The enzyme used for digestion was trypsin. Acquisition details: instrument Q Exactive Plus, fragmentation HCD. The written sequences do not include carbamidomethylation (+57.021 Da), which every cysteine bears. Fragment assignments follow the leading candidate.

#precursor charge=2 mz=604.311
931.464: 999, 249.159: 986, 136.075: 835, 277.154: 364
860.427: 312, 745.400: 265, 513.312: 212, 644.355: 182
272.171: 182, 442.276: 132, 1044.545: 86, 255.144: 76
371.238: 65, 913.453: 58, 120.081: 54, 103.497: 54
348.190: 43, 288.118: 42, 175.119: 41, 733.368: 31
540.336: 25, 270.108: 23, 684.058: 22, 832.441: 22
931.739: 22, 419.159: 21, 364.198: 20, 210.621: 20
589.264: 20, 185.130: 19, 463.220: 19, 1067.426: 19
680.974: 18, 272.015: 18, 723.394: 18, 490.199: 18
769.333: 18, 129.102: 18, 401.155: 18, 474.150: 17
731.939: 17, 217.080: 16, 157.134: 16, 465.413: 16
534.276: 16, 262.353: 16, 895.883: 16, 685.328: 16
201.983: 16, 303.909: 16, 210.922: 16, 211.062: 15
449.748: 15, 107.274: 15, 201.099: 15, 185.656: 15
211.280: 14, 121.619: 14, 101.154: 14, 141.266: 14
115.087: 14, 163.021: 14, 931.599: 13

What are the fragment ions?
mz,ion
931.464,y9
249.159,a2
136.075,immonium Y
277.154,b2
860.427,y8
745.400,y7
513.312,y5
644.355,y6
272.171,y2
442.276,y4
1044.545,y10
255.144,y2-NH3
371.238,y3
913.453,y9-H2O
348.190,b3
288.118,internal-ADT
175.119,y1
270.108,internal-ADT-H2O
419.159,internal-ADTM
364.198,y7-H2O^2
463.220,b4
217.080,internal-DT

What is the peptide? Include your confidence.
YLADTMAAVPR (near certain, 99%)

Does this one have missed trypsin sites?
No.

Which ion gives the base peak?
Ion y9 is the peak at m/z 931.464: the last 9 residues (ADTMAAVPR), charge 1+.